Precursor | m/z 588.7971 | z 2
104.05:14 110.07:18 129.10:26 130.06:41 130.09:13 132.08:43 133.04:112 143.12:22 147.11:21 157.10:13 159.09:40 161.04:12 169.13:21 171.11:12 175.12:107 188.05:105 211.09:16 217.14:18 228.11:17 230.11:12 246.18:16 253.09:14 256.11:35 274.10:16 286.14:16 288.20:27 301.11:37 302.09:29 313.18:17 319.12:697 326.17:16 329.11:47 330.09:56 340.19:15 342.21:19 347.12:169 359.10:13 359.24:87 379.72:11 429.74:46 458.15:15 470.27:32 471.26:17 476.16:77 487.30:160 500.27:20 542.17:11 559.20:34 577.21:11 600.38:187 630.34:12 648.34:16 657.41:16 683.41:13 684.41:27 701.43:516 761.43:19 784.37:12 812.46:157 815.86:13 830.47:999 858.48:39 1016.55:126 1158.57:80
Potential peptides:
- C[+57.0215]WETLQALR, 0.99
Modified residues: carbamidomethylation on C1
Calculated monoisotopic mass: 1175.5757 Da
Explained intensity: 79%
Backbone bonds with an ion: 8 of 8
Neutral mass: 1175.580 Da
Stretches of unproven order: none
Ion assignments:
104.05 14 unassigned
110.07 18 unassigned
129.10 26 unassigned
130.06 41 unassigned
130.09 13 unassigned
132.08 43 unassigned
133.04 112 a1+
143.12 22 unassigned
147.11 21 unassigned
157.10 13 unassigned
159.09 40 immonium W
161.04 12 unassigned
169.13 21 unassigned
171.11 12 unassigned
175.12 107 y1+
188.05 105 unassigned
211.09 16 unassigned
217.14 18 unassigned
228.11 17 unassigned
230.11 12 unassigned
246.18 16 unassigned
253.09 14 unassigned
256.11 35 unassigned
274.10 16 unassigned
286.14 16 unassigned
288.20 27 y2+
301.11 37 unassigned
302.09 29 unassigned
313.18 17 internal LQA
319.12 697 a2+
326.17 16 unassigned
329.11 47 b2-H2O+
330.09 56 unassigned
340.19 15 unassigned
342.21 19 y3-NH3+
347.12 169 b2+
359.10 13 unassigned
359.24 87 y3+
379.72 11 unassigned
429.74 46 unassigned
458.15 15 b3-H2O+
470.27 32 y4-NH3+
471.26 17 unassigned
476.16 77 b3+
487.30 160 y4+
500.27 20 y8-NH3++
542.17 11 unassigned
559.20 34 b4-H2O+
577.21 11 b4+
600.38 187 y5+
630.34 12 unassigned
648.34 16 unassigned
657.41 16 unassigned
683.41 13 y6-H2O+
684.41 27 y6-NH3+
701.43 516 y6+
761.43 19 unassigned
784.37 12 unassigned
812.46 157 y7-H2O+
815.86 13 unassigned
830.47 999 y7+
858.48 39 unassigned
1016.55 126 y8+
1158.57 80 unassigned

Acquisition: Proteolytic enzyme: trypsin. MS used: Orbitrap Fusion Lumos.